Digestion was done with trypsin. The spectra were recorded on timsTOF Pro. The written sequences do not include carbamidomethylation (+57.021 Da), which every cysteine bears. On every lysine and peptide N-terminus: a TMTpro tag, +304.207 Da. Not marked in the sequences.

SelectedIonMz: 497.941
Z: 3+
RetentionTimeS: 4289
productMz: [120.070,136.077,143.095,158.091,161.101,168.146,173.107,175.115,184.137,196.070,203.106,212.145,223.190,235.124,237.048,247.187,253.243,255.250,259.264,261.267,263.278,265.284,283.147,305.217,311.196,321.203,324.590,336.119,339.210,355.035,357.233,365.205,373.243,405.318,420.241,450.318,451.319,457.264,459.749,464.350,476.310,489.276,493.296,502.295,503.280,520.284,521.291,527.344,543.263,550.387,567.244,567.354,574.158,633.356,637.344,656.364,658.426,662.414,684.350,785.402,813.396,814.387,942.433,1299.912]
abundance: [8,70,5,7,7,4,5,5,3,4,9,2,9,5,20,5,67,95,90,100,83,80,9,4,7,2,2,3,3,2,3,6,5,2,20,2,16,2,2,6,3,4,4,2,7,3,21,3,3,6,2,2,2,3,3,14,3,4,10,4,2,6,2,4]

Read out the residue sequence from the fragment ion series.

Given a precursor m/z of 497.941 and a charge of 3+, the neutral mass equals 1490.801 Da.

b series, N-terminal end first, starting from the mass of a proton (1.007):
b1 420.241: +419.234 = D with the terminal +304.21
b2 521.291: +101.050 = T
b3 684.350: +163.059 = Y
b4 813.396: +129.046 = E
b5 942.433: +129.037 = E
Interval from the last b ion to the full peptide (MH+ less H2O): 531.36 = a gap that may be K(+304.21) + V (this step gives no order)

Together the steps give DTYEE<gap 531.36>, with each open stretch written as its mass.

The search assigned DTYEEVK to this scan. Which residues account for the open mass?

531.36: VK[TMTpro], 531.371 by calculation
The peptide's calculated mass is 1490.811 Da.

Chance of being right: 90%
Matched peaks: 136.077 imm Y | 420.241 b1 | 451.319 y1 | 493.296 a2 | 503.280 b2-H2O | 521.291 b2 | 550.387 y2 | 684.350 b3 | 785.402 a4 | 813.396 b4 | 942.433 b5